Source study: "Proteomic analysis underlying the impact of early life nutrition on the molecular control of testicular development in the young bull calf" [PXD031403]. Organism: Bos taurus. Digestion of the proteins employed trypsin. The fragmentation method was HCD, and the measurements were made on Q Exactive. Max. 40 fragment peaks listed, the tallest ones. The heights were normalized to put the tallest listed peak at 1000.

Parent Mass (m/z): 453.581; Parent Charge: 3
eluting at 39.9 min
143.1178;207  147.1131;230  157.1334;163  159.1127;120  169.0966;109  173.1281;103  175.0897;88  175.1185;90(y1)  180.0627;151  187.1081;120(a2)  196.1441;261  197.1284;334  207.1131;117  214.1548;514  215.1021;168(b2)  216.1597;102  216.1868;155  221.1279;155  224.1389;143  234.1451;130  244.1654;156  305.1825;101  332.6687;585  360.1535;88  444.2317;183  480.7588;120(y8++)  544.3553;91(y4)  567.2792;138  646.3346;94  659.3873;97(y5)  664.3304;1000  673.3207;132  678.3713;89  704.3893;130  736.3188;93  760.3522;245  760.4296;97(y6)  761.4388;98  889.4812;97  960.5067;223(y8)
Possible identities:
  VDAIAETDLAK(cam)R, 0.70
  another sequence or form, 0.30